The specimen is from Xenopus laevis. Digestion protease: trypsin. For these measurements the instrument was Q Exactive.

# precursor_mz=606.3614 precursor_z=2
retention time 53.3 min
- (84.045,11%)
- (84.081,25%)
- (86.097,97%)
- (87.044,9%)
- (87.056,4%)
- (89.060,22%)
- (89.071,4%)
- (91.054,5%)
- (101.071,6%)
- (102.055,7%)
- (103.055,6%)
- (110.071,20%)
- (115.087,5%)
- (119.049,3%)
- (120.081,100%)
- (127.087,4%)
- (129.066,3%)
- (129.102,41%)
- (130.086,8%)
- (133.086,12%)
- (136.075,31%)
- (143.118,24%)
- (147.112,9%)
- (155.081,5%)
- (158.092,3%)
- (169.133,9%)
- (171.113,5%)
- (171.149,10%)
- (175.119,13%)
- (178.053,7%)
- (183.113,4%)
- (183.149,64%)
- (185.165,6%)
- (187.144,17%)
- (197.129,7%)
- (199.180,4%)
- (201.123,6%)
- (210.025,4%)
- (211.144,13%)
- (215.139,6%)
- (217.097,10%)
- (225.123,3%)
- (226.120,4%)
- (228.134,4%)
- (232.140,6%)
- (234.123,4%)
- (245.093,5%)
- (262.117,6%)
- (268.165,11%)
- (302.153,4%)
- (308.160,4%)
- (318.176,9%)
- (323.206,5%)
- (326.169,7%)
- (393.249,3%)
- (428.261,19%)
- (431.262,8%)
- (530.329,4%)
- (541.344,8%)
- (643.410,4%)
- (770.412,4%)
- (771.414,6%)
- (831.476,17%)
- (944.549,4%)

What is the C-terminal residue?
K, that is, lysine.

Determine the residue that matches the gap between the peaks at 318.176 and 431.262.
Subtraction gives 113.086, which matches the residue mass of leucine or isoleucine (L/I) (113.084).

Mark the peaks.
147.112 y1 | 318.176 y3 | 431.262 y4 | 530.329 y5 | 643.410 y6 | 831.476 y8 | 944.549 y9 | 171.113 b2 | 268.165 b3 | 129.102 y1-H2O | 130.086 y1-NH3 | 143.118 a2 | 302.153 int IGM | 84.081 imm(K-NH3) | 86.097 imm(L/I) | 87.056 imm(N)

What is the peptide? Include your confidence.
GIPIGMLVLGNK - 99%

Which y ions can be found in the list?
y1, y3, y4, y5, y6, y8 and y9.

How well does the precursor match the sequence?
Error -2.1 ppm vs. calculated m/z 606.3627.